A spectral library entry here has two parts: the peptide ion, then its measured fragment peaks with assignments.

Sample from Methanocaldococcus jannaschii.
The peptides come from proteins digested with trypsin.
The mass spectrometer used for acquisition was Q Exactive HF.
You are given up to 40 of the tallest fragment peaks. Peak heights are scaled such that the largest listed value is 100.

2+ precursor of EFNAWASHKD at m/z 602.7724
102.055 12 a1
110.071 51 H immonium
120.081 63 F immonium
129.102 39
158.092 15
159.092 43 W immonium
186.090 24
197.103 10 internal-SH-CO
204.101 9
225.098 51 internal-SH
231.113 100
248.151 9
249.123 99 a2
258.124 10 internal-AW
259.108 42 b2-H2O
262.117 9 internal-FN
262.143 36 y2
266.161 46 internal-HK
277.117 16 b2
278.125 22 internal-ASH-H2O
296.136 26 internal-ASH
310.119 7
327.145 7
328.128 10
353.192 14 internal-SHK
355.141 7
372.166 10 internal-NAW
373.151 93 b3-H2O
391.161 12 b3
399.201 33 y3
424.230 14 internal-ASHK
444.189 14 b4-H2O
482.215 8 internal-WASH
486.230 24 y4
539.260 7 y5-H2O
557.266 34 y5
585.245 18
610.307 11
743.343 21 y6
814.377 8 y7
Confidence in the match: 99%

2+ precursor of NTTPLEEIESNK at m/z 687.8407
109.724 14
129.066 13
129.102 73 y1-H2O
132.793 13
136.075 29
140.047 13
143.081 28
143.269 14
171.077 31
181.096 13
183.149 58
185.093 16
188.104 27 a2
198.087 27 b2-H2O
199.071 56 b2-NH3
211.144 41
216.098 100 b2
226.118 21
235.144 15
243.135 17
340.187 43 internal-PLE
348.188 32 y3
354.168 16
469.229 42 internal-PLEE
501.216 14 internal-EEIE
590.309 24 y5
761.244 14
782.913 16
848.399 21 y7
961.477 19 y8
1058.529 25 y9
Confidence in the match: 99%

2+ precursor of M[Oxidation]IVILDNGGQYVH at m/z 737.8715
110.071 16 H immonium
129.102 16
130.031 5
135.536 5
141.102 8
156.077 30 y1
169.133 33
185.166 8
197.129 10 b2-CH4SO
217.947 10
233.132 100 a2
243.111 5 internal-GGQ
255.144 5 y2
259.110 6
261.097 8
261.127 52 b2
268.164 7
278.186 7
296.198 16 b3-CH4SO
328.775 6
331.210 6
332.201 6 a3
360.196 66 b3
373.149 8
401.383 6
774.359 9 y7
889.371 6 y8
1151.088 6
Confidence in the match: 99%